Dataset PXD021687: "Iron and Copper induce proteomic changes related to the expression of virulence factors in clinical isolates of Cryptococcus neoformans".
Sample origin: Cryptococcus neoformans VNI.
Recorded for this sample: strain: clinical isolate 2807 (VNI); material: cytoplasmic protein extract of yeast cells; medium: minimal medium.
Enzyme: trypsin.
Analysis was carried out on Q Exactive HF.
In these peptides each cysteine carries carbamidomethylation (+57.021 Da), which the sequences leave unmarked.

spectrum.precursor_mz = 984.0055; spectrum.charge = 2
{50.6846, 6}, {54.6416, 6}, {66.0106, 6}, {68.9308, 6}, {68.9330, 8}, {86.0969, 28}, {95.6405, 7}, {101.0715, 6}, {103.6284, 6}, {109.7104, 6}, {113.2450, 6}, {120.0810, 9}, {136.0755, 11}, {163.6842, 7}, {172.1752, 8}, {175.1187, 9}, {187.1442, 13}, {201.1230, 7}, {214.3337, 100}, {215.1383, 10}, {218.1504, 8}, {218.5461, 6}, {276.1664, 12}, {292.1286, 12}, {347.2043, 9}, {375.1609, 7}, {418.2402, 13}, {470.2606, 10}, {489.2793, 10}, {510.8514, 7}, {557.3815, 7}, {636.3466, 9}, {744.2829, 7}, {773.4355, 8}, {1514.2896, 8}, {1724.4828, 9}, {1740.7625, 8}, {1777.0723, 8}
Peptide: ITGSGCQLGSVIASFAATAR
Assignment confidence: good
Close rivals: nothing close
PTMs: only the fixed ones | Molecular formula: C83H139N25O28S | Precursor mass error: +1.1 ppm | Protein's organism: Cryptococcus neoformans
Matched peaks:
{50.6846, 6} [?], {54.6416, 6} [?], {66.0106, 6} [?], {68.9308, 6} [?], {68.9330, 8} [?], {86.0969, 28} [immonium L/I], {95.6405, 7} [?], {101.0715, 6} [immonium Q], {103.6284, 6} [?], {109.7104, 6} [?], {113.2450, 6} [?], {120.0810, 9} [immonium F], {136.0755, 11} [?], {163.6842, 7} [?], {172.1752, 8} [?], {175.1187, 9} [y1], {187.1442, 13} [a2], {201.1230, 7} [?], {214.3337, 100} [?], {215.1383, 10} [b2], {218.1504, 8} [?], {218.5461, 6} [?], {276.1664, 12} [?], {292.1286, 12} [?], {347.2043, 9} [y3], {375.1609, 7} [?], {418.2402, 13} [y4], {470.2606, 10} [?], {489.2793, 10} [y5], {510.8514, 7} [?], {557.3815, 7} [?], {636.3466, 9} [y6], {744.2829, 7} [?], {773.4355, 8} [?], {1514.2896, 8} [?], {1724.4828, 9} [?], {1740.7625, 8} [?], {1777.0723, 8} [?]